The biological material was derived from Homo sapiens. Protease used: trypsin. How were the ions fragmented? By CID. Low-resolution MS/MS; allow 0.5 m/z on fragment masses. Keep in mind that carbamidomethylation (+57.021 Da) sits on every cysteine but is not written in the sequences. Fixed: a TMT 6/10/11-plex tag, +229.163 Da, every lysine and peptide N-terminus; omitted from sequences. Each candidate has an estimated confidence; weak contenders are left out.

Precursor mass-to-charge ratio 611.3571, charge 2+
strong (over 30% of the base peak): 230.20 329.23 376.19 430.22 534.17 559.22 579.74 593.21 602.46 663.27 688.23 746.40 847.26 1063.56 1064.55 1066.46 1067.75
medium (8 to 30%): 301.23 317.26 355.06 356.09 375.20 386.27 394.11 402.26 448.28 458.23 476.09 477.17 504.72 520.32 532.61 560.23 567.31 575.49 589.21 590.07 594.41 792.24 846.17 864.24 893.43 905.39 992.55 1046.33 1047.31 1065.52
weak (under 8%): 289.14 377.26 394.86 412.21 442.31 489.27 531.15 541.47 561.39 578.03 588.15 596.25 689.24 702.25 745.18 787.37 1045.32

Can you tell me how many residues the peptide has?
Its length is 7 residues.

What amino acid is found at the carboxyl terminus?
Lysine, i.e. K.

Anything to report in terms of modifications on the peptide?
No.

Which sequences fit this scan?
SLEEGTK
P(correct): 99%
Alternative assignments: none in contention

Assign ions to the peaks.
289.14 a1+, 376.19 y1+, 377.26 y1+ isotope, 402.26 a2+, 412.21 b2-H2O+, 430.22 b2+, 531.15 a3+, 534.17 y3+, 559.22 b3+, 560.23 b3+ isotope, 602.46 precursor-H2O++, 663.27 y4+, 688.23 b4+, 689.24 b4+ isotope, 745.18 b5+, 792.24 y5+, 905.39 y6+

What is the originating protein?
Beta-adducin (ADD2, P35612), residues 621 to 627; number of other genes with the same peptide: 1.

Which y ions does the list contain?
y1, y3, y4, y5 and y6.

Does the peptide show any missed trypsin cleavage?
Missed sites: 0.